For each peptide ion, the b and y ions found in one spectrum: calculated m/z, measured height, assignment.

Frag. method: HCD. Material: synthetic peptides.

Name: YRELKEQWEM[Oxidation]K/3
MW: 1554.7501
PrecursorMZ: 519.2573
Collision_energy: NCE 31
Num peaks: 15
147.113 60 y1
294.148 59 y2
320.172 9 b2
410.222 69 b6(2+)
423.191 10 y3
449.214 40 b3
474.251 27 b7(2+)
562.298 100 b4
567.291 30 b8(2+)
609.270 37 y4
631.812 59 b9(2+)
705.330 17 b10(2+)
737.329 8 y5
866.371 22 y6
947.495 9 b7

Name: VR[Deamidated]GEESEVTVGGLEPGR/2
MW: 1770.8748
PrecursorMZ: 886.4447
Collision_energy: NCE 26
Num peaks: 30
175.119 2 y1
232.140 2 y2
257.161 42 b2
314.182 6 b3
329.193 81 y3
443.225 11 b4
458.236 31 y4
544.267 1 b10(2+)
571.320 6 y5
572.267 7 b5
628.341 18 y6
659.299 2 b6
685.363 100 y7
758.368 4 y15(2+)
784.431 27 y8
788.342 9 b7
836.910 7 y16(2+)
885.479 71 y9
887.411 11 b8
984.547 31 y10
988.458 5 b9
1087.527 9 b10
1113.590 15 y11
1144.548 4 b11
1200.622 29 y12
1314.654 4 b13
1329.664 17 y13
1443.696 9 b14
1458.707 4 y14
1515.729 49 y15

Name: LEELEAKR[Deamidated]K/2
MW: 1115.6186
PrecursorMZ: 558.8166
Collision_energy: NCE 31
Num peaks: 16
147.113 41 y1
243.134 100 b2
304.198 10 y2
372.177 45 b3
373.232 5 y6(2+)
432.293 7 y3
437.753 20 y7(2+)
485.261 10 b4
502.275 23 y8(2+)
503.330 18 y4
614.303 2 b5
632.373 27 y5
745.457 23 y6
874.499 41 y7
970.520 3 b8
1003.542 10 y8

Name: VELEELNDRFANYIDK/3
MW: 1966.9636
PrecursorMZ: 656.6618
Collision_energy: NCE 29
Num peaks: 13
147.113 4 y1
229.118 24 b2
262.140 7 y2
342.202 2 b3
375.224 2 y3
571.285 1 y9(2+)
628.307 3 y10(2+)
684.849 9 y11(2+)
749.370 18 y12(2+)
813.892 30 y13(2+)
870.436 100 y7
934.955 31 y15(2+)
1593.754 1 b13

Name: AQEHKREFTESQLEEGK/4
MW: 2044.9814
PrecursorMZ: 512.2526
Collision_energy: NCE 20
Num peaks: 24
147.113 1 y1
200.103 2 b2
204.134 9 y2
231.613 3 y4(2+)
288.155 20 y5(2+)
333.177 14 y3
352.185 8 y6(2+)
376.525 2 b9(3+)
395.701 8 y7(2+)
419.539 27 b10(3+)
448.549 35 b11(3+)
462.219 79 y4
491.236 42 b12(3+)
528.930 8 b13(3+)
564.283 7 b9(2+)
571.945 5 b14(3+)
575.304 100 y5
628.805 59 b10(2+)
672.321 55 b11(2+)
703.362 9 y6
736.350 100 b12(2+)
790.394 4 y7
792.892 11 b13(2+)
857.413 2 b14(2+)

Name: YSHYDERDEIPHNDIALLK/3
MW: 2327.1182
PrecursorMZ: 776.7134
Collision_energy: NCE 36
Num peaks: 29
147.113 100 y1
251.103 25 b2
260.197 68 y2
373.281 20 y3
388.162 37 b3
444.318 19 y4
462.269 23 y8(2+)
510.795 46 y9(2+)
533.715 8 b8(2+)
557.402 9 y5
598.236 36 b9(2+)
654.778 23 b10(2+)
666.252 25 b5
672.429 8 y6
703.305 10 b11(2+)
771.834 7 b12(2+)
786.472 29 y7
831.944 7 y14(2+)
886.369 64 b14(2+)
889.458 6 y15(2+)
923.531 20 y8
942.911 27 b15(2+)
970.989 10 y16(2+)
978.430 26 b16(2+)
1020.584 38 y9
1066.422 18 b8
1195.465 67 b9
1308.549 75 b10
1405.602 7 b11

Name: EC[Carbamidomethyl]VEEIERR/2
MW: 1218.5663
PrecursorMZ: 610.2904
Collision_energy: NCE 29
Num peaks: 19
175.119 56 y1
287.177 7 y4(2+)
290.081 41 b2
331.220 88 y2
351.698 28 y5(2+)
389.149 15 b3
416.220 6 y6(2+)
460.263 3 y3
465.754 19 y7(2+)
518.192 14 b4
545.769 100 y8(2+)
573.347 16 y4
647.234 18 b5
702.389 16 y5
760.318 10 b6
831.432 11 y6
889.361 13 b7
930.500 9 y7
1045.462 33 b8

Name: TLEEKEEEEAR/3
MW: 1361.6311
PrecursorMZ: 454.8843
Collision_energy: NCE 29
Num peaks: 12
175.119 7 y1
215.139 47 b2
246.156 35 y2
375.199 26 y3
445.714 61 y7(2+)
504.241 33 y4
510.236 22 y8(2+)
574.757 100 y9(2+)
631.299 58 y10(2+)
633.284 59 y5
762.326 67 y6
890.421 28 y7

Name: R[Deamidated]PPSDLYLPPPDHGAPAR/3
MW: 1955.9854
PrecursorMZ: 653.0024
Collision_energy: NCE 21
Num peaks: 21
255.145 4 b2
304.667 2 y6(2+)
415.706 4 b7(2+)
459.233 4 y9(2+)
471.267 2 y5
472.248 5 b8(2+)
507.759 100 y10(2+)
520.774 3 b9(2+)
564.301 12 y11(2+)
645.833 11 y12(2+)
667.341 3 b6
702.375 6 y13(2+)
759.889 5 y14(2+)
803.405 4 y15(2+)
820.406 3 y8
830.404 10 b7
851.931 39 y16(2+)
900.457 10 y17(2+)
917.459 8 y9
943.488 17 b8
1014.512 14 y10

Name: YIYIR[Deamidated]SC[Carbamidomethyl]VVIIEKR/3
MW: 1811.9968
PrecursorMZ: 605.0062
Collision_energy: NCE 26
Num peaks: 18
175.119 1 y1
277.155 36 b2
303.214 6 y2
329.716 3 y5(2+)
432.257 3 y3
440.218 10 b3
545.341 8 y4
552.316 16 y9(2+)
630.858 24 y10(2+)
658.425 10 y5
687.400 23 y11(2+)
757.493 6 y6
768.932 100 y12(2+)
825.474 5 y13(2+)
856.561 2 y7
1016.592 3 y8
1103.624 12 y9
1260.709 1 y10

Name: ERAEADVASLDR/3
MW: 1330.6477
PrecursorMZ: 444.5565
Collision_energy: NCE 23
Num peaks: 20
175.119 7 y1
245.635 5 y4(2+)
281.153 6 y5(2+)
286.151 1 b2
290.146 9 y2
330.687 2 y6(2+)
336.651 6 b6(2+)
386.185 9 b7(2+)
403.230 19 y3
421.704 2 b8(2+)
423.719 1 y8(2+)
465.220 1 b9(2+)
486.231 5 b4
490.262 83 y4
557.268 6 b5
561.299 69 y5
660.367 5 y6
672.295 100 b6
771.363 43 b7
842.400 7 b8

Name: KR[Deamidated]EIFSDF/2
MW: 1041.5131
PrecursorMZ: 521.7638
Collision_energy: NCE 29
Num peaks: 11
166.086 100 y1
281.113 46 y2
286.187 4 b2
368.145 8 y3
381.711 1 b6(2+)
415.230 5 b3
515.214 4 y4
528.314 27 b4
675.382 21 b5
762.414 13 b6
877.441 54 b7

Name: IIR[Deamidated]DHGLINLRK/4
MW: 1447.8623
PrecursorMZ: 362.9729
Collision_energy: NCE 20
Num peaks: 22
147.113 2 y1
208.653 6 y3(2+)
227.175 7 b2
265.674 2 y4(2+)
317.535 5 y8(3+)
322.216 5 y5(2+)
347.188 2 b6(2+)
355.877 9 y9(3+)
403.730 2 b7(2+)
407.269 8 y7(2+)
408.239 43 y10(3+)
416.298 5 y3
434.926 3 b11(3+)
445.933 100 y11(3+)
475.798 13 y8(2+)
517.293 4 b9(2+)
530.341 14 y4
533.312 41 y9(2+)
611.854 10 y10(2+)
643.425 6 y5
693.368 4 b6
813.531 2 y7

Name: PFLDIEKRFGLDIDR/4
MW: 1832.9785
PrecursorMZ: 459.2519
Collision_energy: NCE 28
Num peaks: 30
175.119 30 y1
202.119 2 y3(2+)
245.128 26 b2
259.632 2 y4(2+)
290.146 25 y2
358.213 7 b3
373.880 6 y9(3+)
403.230 38 y3
416.895 4 y10(3+)
439.584 2 b11(3+)
454.589 49 y11(3+)
473.239 50 b4
477.926 15 b12(3+)
492.932 12 y12(3+)
496.270 11 y8(2+)
518.257 36 y4
530.626 53 y13(3+)
553.963 2 b14(3+)
560.317 68 y9(2+)
579.649 85 y14(3+)
586.324 6 b5
624.838 61 y10(2+)
631.341 4 y5
658.872 2 b11(2+)
681.380 28 y11(2+)
688.362 1 y6
716.385 13 b12(2+)
738.894 100 y12(2+)
795.436 21 y13(2+)
835.431 3 y7